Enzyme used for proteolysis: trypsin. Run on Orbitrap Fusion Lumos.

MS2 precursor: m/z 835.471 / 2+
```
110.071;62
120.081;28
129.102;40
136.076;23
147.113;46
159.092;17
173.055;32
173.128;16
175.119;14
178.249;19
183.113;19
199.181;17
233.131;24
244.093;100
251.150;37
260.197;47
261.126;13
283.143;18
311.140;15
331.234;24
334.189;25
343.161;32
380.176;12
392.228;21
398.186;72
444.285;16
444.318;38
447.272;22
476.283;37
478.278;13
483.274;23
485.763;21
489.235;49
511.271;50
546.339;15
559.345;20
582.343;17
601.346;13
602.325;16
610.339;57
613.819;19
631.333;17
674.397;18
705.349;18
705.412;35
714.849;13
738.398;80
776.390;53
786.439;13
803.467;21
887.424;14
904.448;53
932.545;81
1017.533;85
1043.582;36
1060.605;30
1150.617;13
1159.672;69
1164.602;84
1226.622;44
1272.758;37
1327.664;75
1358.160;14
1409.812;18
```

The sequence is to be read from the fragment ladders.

The uncharged mass of the precursor at m/z 835.471 (2+) is 1668.927 Da.

The y ladder begins at 19.018 (water plus a proton) and is read from the C-terminus:
y1 147.113: +128.095 = K
y2 260.197: +113.084 = L/I
y3 331.234: +71.037 = A
y4 444.318: +113.084 = L/I
y5 559.345: +115.027 = D
y? 932.545: +373.200 = residues left unassigned
y? 1060.605: +128.060 = Q
y? 1159.672: +99.067 = V
y? 1272.758: +113.086 = L/I
y? 1409.812: +137.054 = H
Gap between the last y ion and the whole peptide (MH+): 260.12 = possibly L/I + M(+15.99), or P + Y (order not shown)

The b ladder begins at 1.007 (a proton) and is read from the N-terminus:
b2 261.126: +260.119 = possibly L/I + M(+15.99), or P + Y (order not shown)
b3 398.186: +137.060 = H
b4 511.271: +113.085 = L/I
b5 610.339: +99.068 = V
b6 738.398: +128.059 = Q
b? 1226.622: +488.224 = residues left unassigned

Together the steps give (260.119 Da)HLVQ(373.200 Da)DLALK, with each open stretch written as its mass. L is written for L/I.

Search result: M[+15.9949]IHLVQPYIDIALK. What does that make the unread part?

260.119: M[+15.9949]I, 260.119 by calculation
373.200: PYI, 373.200 by calculation
Its calculated mass is 1668.927 Da, and the precursor gives 1668.927.

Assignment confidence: 0.99
Assignments:
110.071: H immonium
129.102: y1-H2O
136.076: Y immonium
147.113: y1
233.131: a2
251.150: internal IH
260.197: y2
261.126: b2
331.234: y3
334.189: b3-CH4SO
380.176: b3-H2O
398.186: b3
444.318: y4
447.272: b4-CH4SO
478.278: internal HLVQ
483.274: a4
489.235: internal PYID
511.271: b4
546.339: b5-CH4SO
559.345: y5
582.343: a5
610.339: b5
613.819: b10++
674.397: b6-CH4SO
705.412: y12++
738.398: b6
803.467: precursor-CH4SO++
932.545: y8
1043.582: y9-NH3
1060.605: y9
1159.672: y10
1226.622: b10
1272.758: y11
1409.812: y12